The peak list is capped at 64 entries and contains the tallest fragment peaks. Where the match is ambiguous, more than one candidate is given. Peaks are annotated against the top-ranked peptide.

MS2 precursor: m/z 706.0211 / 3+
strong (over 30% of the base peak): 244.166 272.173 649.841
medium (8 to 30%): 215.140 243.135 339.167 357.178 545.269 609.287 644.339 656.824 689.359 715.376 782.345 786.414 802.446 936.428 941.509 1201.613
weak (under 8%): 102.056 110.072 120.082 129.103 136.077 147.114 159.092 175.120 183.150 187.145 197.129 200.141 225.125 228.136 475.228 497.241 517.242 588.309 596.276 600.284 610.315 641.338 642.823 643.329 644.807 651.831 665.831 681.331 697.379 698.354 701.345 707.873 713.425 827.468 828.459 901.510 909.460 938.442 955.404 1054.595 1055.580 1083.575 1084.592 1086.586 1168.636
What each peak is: 272.17: y2, 545.27: y5, 215.14: a2, 715.38: y7, 936.43: b8, 644.34: y6, 786.41: y8, 339.17: internal GPPS, 782.35: b6, 243.14: b2, 609.29: b11 2+, 656.82: b12-H2O 2+, 698.35: y7-NH3, 600.28: b11-H2O 2+, 175.12: y1, 1083.58: y11, 159.09: W immonium, 110.07: H immonium, 701.35: b13 2+, 228.14: internal AVG, 517.24: b9 2+, 102.06: E immonium, 596.28: b5, 225.13: b2-H2O, 665.83: b12 2+
First choice: IETDHWPGPPSLAAVGTDPR
Certainty: 0.99
Other contenders: none found
Theoretical neutral mass: 2115.0385 Da
Precursor mass error: +1.4 ppm
Intensity explained: 54%
Backbone bonds with an ion: 12 of 19
Another precursor seems to contribute: ELNLNNIENIPK/2 at m/z 705.89, with 147.11: y1, 244.17: y2, 357.18: b3, 713.43: y6, 827.47: y7, 941.51: y8, 1054.60: y9, 1168.64: y10

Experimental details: The sample originates from Mus musculus. The sample: strain: C2C12; material: cells; treatment: lactate; dose: 50 mM; extract: anti-lactyl-lysine immunoprecipitation. Digestion: trypsin. Instrument = Orbitrap Exploris 480; fragmentation = HCD.